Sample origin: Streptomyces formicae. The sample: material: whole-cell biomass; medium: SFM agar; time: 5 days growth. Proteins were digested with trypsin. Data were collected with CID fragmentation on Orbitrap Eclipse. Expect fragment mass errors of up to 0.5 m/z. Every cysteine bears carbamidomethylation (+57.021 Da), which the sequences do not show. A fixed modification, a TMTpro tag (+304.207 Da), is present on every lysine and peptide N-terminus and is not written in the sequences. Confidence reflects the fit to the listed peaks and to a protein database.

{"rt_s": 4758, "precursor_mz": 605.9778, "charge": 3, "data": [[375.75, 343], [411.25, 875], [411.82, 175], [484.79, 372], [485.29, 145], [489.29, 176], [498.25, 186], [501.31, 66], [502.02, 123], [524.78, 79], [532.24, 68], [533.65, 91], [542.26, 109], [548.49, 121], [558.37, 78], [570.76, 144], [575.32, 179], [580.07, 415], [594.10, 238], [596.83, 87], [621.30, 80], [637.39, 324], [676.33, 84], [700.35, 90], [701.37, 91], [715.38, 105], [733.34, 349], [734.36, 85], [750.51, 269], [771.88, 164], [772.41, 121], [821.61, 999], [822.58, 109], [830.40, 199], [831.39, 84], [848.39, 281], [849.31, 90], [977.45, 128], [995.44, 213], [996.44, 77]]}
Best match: FGGALAFDGTDDAVR
Confidence: 99%
Modified residues: only the fixed ones
Calculated monoisotopic mass: 1814.9124 Da
Cleavages seen: 8 of 14
From protein: exo-alpha-sialidase (KY5_6912c, A0A291QJD6)
Location: 432-446
Taxon: Streptomyces formicae
Neutral mass: 1814.912 Da
Residues the ladder does not order: F1-A4, D11-A13, V14-R15
Annotated peaks:
b5++: 375.75
b6++: 411.25
b7++: 484.79
y9-H2O++: 489.29
y9++: 498.25
y10-H2O++: 524.78
b8++: 542.26
y5-NH3: 558.37
b9++: 570.76
y5: 575.32
b10++: 621.30
b4: 637.39
y6: 676.33
y7-H2O: 715.38
y7: 733.34
y7 13C: 734.36
b5: 750.51
b13++: 771.88
b14++ or b6: 821.61
y8-H2O: 830.40
y8-H2O 13C: 831.39
y8: 848.39
y8 13C: 849.31
y9-H2O: 977.45
y9: 995.44
y9 13C: 996.44